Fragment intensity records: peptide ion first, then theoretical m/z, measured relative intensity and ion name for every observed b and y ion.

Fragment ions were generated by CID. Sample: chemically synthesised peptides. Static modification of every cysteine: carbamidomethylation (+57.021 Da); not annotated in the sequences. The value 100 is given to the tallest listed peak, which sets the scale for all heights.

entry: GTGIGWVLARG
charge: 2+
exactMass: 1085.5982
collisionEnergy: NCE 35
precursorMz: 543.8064
ions:
  - [159.076, 1, "b2"]
  - [216.098, 13, "b3"]
  - [232.140, 6, "y2"]
  - [303.178, 17, "y3"]
  - [329.182, 17, "b4"]
  - [351.208, 1, "y6^2"]
  - [379.719, 1, "y7^2"]
  - [386.203, 6, "b5"]
  - [416.262, 30, "y4"]
  - [436.261, 3, "y8^2"]
  - [464.772, 4, "y9^2"]
  - [506.290, 62, "b10^2"]
  - [515.330, 55, "y5"]
  - [572.283, 13, "b6"]
  - [671.351, 14, "b7"]
  - [701.409, 28, "y6"]
  - [758.431, 100, "y7"]
  - [784.435, 10, "b8"]
  - [855.472, 6, "b9"]
  - [871.515, 4, "y8"]
  - [928.536, 4, "y9"]

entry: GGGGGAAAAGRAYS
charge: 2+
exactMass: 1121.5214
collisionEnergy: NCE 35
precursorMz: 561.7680
ions:
  - [269.113, 6, "y2"]
  - [340.150, 3, "y3"]
  - [357.152, 5, "b6"]
  - [383.696, 2, "y8^2"]
  - [392.196, 2, "b11^2"]
  - [419.214, 1, "y9^2"]
  - [428.189, 18, "b7"]
  - [496.251, 14, "y4"]
  - [499.226, 8, "b8"]
  - [509.247, 100, "b13^2"]
  - [553.273, 18, "y5"]
  - [570.263, 5, "b9"]
  - [624.310, 23, "y6"]
  - [627.284, 2, "b10"]
  - [695.347, 28, "y7"]
  - [766.384, 21, "y8"]
  - [783.386, 10, "b11"]
  - [837.421, 3, "y9"]
  - [854.423, 23, "b12"]
  - [894.443, 2, "y10"]

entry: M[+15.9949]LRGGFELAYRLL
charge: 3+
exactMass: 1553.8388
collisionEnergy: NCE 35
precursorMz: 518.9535
ions:
  - [245.186, 4, "y2"]
  - [318.197, 7, "y5^2"]
  - [339.673, 2, "b6^2"]
  - [374.739, 16, "y6^2"]
  - [401.287, 10, "y3"]
  - [404.195, 23, "b7^2"]
  - [417.228, 1, "b3"]
  - [439.261, 4, "y7^2"]
  - [460.737, 90, "b8^2"]
  - [474.249, 6, "b4"]
  - [496.255, 100, "b9^2"]
  - [564.350, 75, "y4"]
  - [577.787, 5, "b10^2"]
  - [635.388, 48, "y5"]
  - [647.867, 1, "y11^2"]
  - [655.837, 13, "b11^2"]
  - [678.339, 6, "b6"]
  - [712.379, 28, "b12^2"]
  - [748.472, 11, "y6"]
  - [807.382, 21, "b7"]
  - [920.466, 4, "b8"]

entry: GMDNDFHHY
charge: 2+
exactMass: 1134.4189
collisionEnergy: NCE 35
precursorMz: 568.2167
ions:
  - [182.081, 6, "y1"]
  - [189.069, 11, "b2"]
  - [302.137, 2, "y4^2"]
  - [304.096, 12, "b3"]
  - [319.140, 36, "y2"]
  - [359.651, 3, "y5^2"]
  - [409.150, 2, "b7^2"]
  - [416.672, 41, "y6^2"]
  - [418.139, 5, "b4"]
  - [456.199, 39, "y3"]
  - [474.186, 100, "y7^2"]
  - [477.680, 27, "b8^2"]
  - [533.166, 20, "b5"]
  - [539.706, 35, "y8^2"]
  - [603.267, 45, "y4"]
  - [680.234, 5, "b6"]
  - [718.294, 36, "y5"]
  - [817.293, 17, "b7"]
  - [832.337, 44, "y6"]
  - [947.364, 89, "y7"]
  - [954.352, 14, "b8"]

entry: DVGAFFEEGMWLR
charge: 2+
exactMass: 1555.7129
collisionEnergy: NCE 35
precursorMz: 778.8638
ions:
  - [272.124, 14, "b3"]
  - [288.203, 18, "y2"]
  - [343.161, 19, "b4"]
  - [474.282, 53, "y3"]
  - [490.230, 28, "b5"]
  - [534.253, 5, "y8^2"]
  - [605.323, 22, "y4"]
  - [607.787, 12, "y9^2"]
  - [637.298, 30, "b6"]
  - [643.305, 40, "y10^2"]
  - [662.344, 66, "y5"]
  - [671.816, 52, "y11^2"]
  - [721.350, 10, "y12^2"]
  - [766.341, 23, "b7"]
  - [791.387, 47, "y6"]
  - [895.383, 26, "b8"]
  - [920.429, 62, "y7"]
  - [952.405, 14, "b9"]
  - [1067.498, 100, "y8"]
  - [1083.445, 38, "b10"]
  - [1214.566, 79, "y9"]
  - [1269.525, 17, "b11"]
  - [1285.603, 5, "y10"]
  - [1342.625, 14, "y11"]
  - [1382.609, 18, "b12"]

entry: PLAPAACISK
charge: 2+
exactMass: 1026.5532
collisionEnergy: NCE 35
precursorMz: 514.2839
ions:
  - [211.144, 30, "b2"]
  - [282.181, 41, "b3"]
  - [373.697, 4, "y7^2"]
  - [409.215, 10, "y8^2"]
  - [507.260, 1, "y4"]
  - [578.297, 2, "y5"]
  - [649.334, 3, "y6"]
  - [746.387, 100, "y7"]
  - [794.423, 1, "b8"]
  - [817.424, 70, "y8"]
  - [881.455, 2, "b9"]
  - [930.508, 5, "y9"]

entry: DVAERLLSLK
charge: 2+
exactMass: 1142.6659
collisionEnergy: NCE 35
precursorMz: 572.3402
ions:
  - [215.103, 6, "b2"]
  - [260.197, 8, "y2"]
  - [286.140, 4, "b3"]
  - [342.687, 2, "b6^2"]
  - [347.229, 18, "y3"]
  - [365.253, 3, "y6^2"]
  - [399.229, 2, "b7^2"]
  - [415.182, 3, "b4"]
  - [429.774, 4, "y7^2"]
  - [442.745, 4, "b8^2"]
  - [460.313, 7, "y4"]
  - [465.293, 28, "y8^2"]
  - [499.287, 3, "b9^2"]
  - [514.827, 100, "y9^2"]
  - [684.367, 10, "b6"]
  - [729.498, 14, "y6"]
  - [797.452, 36, "b7"]
  - [858.541, 7, "y7"]
  - [884.484, 28, "b8"]
  - [929.578, 21, "y8"]
  - [997.568, 47, "b9"]

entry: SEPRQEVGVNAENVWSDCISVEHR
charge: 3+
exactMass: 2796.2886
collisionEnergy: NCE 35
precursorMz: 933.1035
ions:
  - [270.648, 1, "y4^2"]
  - [312.178, 6, "y2"]
  - [314.135, 2, "b3"]
  - [364.172, 1, "b6^2"]
  - [413.706, 3, "b7^2"]
  - [441.220, 12, "y3"]
  - [442.217, 6, "b8^2"]
  - [450.721, 5, "y7^2"]
  - [470.236, 3, "b4"]
  - [491.751, 3, "b9^2"]
  - [508.235, 6, "y8^2"]
  - [540.289, 9, "y4"]
  - [548.773, 3, "b10^2"]
  - [551.751, 7, "y9^2"]
  - [584.291, 8, "b11^2"]
  - [598.294, 11, "b5"]
  - [627.321, 36, "y5"]
  - [644.791, 10, "y10^2"]
  - [648.813, 4, "b12^2"]
  - [694.325, 12, "y11^2"]
  - [705.834, 6, "b13^2"]
  - [727.337, 13, "b6"]
  - [740.405, 16, "y6"]
  - [751.346, 13, "y12^2"]
  - [755.368, 31, "b14^2"]
  - [815.868, 13, "y13^2"]
  - [826.405, 28, "b7"]
  - [848.408, 18, "b15^2"]
  - [851.386, 21, "y14^2"]
  - [883.427, 17, "b8"]
  - [891.924, 19, "b16^2"]
  - [900.436, 100, "y7"]
  - [908.408, 17, "y15^2"]
  - [949.437, 3, "b17^2"]
  - [957.942, 7, "y16^2"]
  - [982.495, 20, "b9"]
  - [986.453, 6, "y17^2"]
  - [1015.463, 19, "y8"]
  - [1029.453, 9, "b18^2"]
  - [1035.987, 15, "y18^2"]
  - [1085.995, 9, "b19^2"]
  - [1096.538, 11, "b10"]
  - [1100.508, 2, "y19^2"]
  - [1102.495, 50, "y9"]
  - [1129.511, 4, "b20^2"]
  - [1164.537, 20, "y20^2"]
  - [1167.575, 10, "b11"]
  - [1242.588, 6, "y21^2"]
  - [1243.566, 9, "b22^2"]
  - [1288.574, 61, "y10"]
  - [1296.618, 7, "b12"]
  - [1312.096, 6, "b23^2"]
  - [1387.642, 7, "y11"]
  - [1410.661, 9, "b13"]
  - [1501.685, 4, "y12"]
  - [1509.729, 13, "b14"]
  - [1630.728, 2, "y13"]
  - [1695.808, 1, "b15"]
  - [1897.868, 4, "b17"]

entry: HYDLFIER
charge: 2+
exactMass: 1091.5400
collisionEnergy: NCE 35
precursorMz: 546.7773
ions:
  - [175.119, 5, "y1"]
  - [282.661, 1, "y4^2"]
  - [301.130, 55, "b2"]
  - [304.162, 3, "y2"]
  - [416.156, 14, "b3"]
  - [417.246, 9, "y3"]
  - [478.248, 1, "y7^2"]
  - [529.241, 22, "b4"]
  - [564.314, 15, "y4"]
  - [676.309, 6, "b5"]
  - [677.398, 33, "y5"]
  - [789.393, 4, "b6"]
  - [792.425, 100, "y6"]
  - [918.436, 8, "b7"]
  - [955.488, 56, "y7"]

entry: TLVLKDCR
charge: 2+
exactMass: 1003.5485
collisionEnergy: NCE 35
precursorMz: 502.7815
ions:
  - [215.139, 21, "b2"]
  - [289.639, 3, "y4^2"]
  - [314.207, 18, "b3"]
  - [335.150, 100, "y2"]
  - [335.710, 12, "b6^2"]
  - [346.181, 4, "y5^2"]
  - [395.716, 43, "y6^2"]
  - [427.292, 6, "b4"]
  - [450.177, 17, "y3"]
  - [452.258, 5, "y7^2"]
  - [555.386, 3, "b5"]
  - [578.271, 29, "y4"]
  - [670.413, 70, "b6"]
  - [691.356, 39, "y5"]
  - [790.424, 24, "y6"]

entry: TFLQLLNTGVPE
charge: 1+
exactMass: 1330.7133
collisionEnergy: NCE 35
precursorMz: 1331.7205
ions:
  - [603.350, 1, "b5"]
  - [716.434, 5, "b6"]
  - [729.378, 2, "y7"]
  - [830.477, 3, "b7"]
  - [842.462, 2, "y8"]
  - [931.525, 6, "b8"]
  - [970.520, 5, "y9"]
  - [988.546, 4, "b9"]
  - [1087.615, 100, "b10"]
  - [1184.667, 12, "b11"]

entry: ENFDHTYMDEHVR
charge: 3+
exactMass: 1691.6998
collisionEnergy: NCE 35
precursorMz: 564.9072
ions:
  - [175.119, 14, "y1"]
  - [244.093, 29, "b2"]
  - [270.648, 43, "y4^2"]
  - [274.187, 29, "y2"]
  - [328.162, 29, "y5^2"]
  - [372.651, 14, "b6^2"]
  - [391.161, 29, "b3"]
  - [393.682, 29, "y6^2"]
  - [411.246, 43, "y3"]
  - [475.213, 29, "y7^2"]
  - [519.703, 29, "b8^2"]
  - [525.737, 43, "y8^2"]
  - [540.289, 43, "y4"]
  - [594.267, 43, "y9^2"]
  - [643.247, 14, "b5"]
  - [651.780, 57, "y10^2"]
  - [655.316, 71, "y5"]
  - [725.314, 100, "y11^2"]
  - [786.356, 29, "y6"]

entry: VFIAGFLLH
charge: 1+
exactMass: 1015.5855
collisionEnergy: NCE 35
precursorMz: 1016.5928
ions:
  - [360.228, 2, "b3"]
  - [382.245, 9, "y3"]
  - [431.265, 4, "b4"]
  - [488.287, 7, "b5"]
  - [529.313, 4, "y4"]
  - [586.335, 14, "y5"]
  - [635.355, 33, "b6"]
  - [657.372, 17, "y6"]
  - [748.439, 100, "b7"]
  - [770.456, 10, "y7"]
  - [861.523, 52, "b8"]
  - [917.524, 4, "y8"]